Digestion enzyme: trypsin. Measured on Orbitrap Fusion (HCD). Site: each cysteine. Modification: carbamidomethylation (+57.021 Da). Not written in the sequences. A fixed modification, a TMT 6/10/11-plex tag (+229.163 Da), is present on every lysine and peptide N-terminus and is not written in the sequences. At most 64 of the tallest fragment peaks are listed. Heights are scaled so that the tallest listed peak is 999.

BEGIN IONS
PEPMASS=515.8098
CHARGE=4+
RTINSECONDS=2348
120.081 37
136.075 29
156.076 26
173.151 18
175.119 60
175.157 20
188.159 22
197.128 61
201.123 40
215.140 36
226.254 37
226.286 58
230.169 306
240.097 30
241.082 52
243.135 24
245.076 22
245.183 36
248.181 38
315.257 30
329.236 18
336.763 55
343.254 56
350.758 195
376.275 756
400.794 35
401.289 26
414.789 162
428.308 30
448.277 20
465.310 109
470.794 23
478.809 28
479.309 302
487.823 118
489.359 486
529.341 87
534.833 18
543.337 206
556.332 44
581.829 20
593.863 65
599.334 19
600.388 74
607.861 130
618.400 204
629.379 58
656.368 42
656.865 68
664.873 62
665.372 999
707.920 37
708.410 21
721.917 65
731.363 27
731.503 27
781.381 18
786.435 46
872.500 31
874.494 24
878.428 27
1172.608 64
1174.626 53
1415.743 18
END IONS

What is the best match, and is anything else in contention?
IKQEQEDLELK
Conf.: 99%

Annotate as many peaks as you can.
- y1, 376.275
- y2, 489.359
- y2 2+, 245.183
- y3, 618.400
- b1, 343.254
- b2 2+, 350.758
- b3 2+, 414.789
- b4 2+, 479.309
- b5 2+, 543.337
- b6 2+, 607.861
- b7 2+, 665.372
- b8 2+, 721.917
- b9 2+, 786.435
- y3-H2O, 600.388
- b4-NH3 2+, 470.794
- b7-H2O 2+, 656.368
- b7-NH3 2+, 656.865
- a1, 315.257
- internal-LE-CO, 215.140
- internal-LE, 243.135
- internal-ED, 245.076
- intact tag, 230.169

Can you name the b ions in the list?
b1, b2, b3, b4, b5, b6, b7, b8 and b9.

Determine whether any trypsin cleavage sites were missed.
Cleavage did not occur after K2; the total is 1.

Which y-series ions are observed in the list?
y1, y2 and y3.

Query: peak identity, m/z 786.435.
The ion at m/z 786.435 is b9 2+, corresponding to the first 9 residues (IKQEQEDLE), charge 2+.